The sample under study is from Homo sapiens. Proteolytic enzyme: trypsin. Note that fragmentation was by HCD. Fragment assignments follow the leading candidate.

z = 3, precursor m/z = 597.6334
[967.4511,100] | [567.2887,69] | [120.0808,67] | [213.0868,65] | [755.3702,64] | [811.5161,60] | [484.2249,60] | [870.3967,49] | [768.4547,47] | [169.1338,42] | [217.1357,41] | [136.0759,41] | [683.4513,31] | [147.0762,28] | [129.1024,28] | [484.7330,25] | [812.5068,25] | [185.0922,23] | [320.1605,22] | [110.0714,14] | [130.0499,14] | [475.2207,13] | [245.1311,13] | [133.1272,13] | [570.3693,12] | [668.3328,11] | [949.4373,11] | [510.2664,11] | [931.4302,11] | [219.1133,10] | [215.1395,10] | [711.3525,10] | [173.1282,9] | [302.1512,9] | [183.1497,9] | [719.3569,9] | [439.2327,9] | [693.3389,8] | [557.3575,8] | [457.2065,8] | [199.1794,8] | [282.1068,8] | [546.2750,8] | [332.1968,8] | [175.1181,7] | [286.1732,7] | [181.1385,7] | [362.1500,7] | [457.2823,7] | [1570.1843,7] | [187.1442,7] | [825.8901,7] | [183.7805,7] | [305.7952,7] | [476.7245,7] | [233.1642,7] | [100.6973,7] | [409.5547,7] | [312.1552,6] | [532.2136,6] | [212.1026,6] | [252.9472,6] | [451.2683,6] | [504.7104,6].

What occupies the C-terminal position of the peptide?
It is arginine (R).

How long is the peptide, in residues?
16 residues.

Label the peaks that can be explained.
y1 +R 175.1181, y4 +SFT 510.2664, y5 +G 567.2887, y6 +T 668.3328, y7 +S 755.3702, y8 +D 870.3967, y9 +P 967.4511, y9++ 484.2249, b2 +LM 245.1311, b6 711.3525, y9-H2O 949.4373, y9-H2O++ 475.2207, b5-H2O 546.2750, b6-H2O 693.3389, a2 217.1357, int PD-CO 185.0922, int PD 213.0868, int AF 219.1133, int FTA-H2O 302.1512, int FTA 320.1605, int AFL 332.1968, imm(F) 120.0808

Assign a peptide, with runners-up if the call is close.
{"LMFTAFLPDSTGSFTR": 0.99}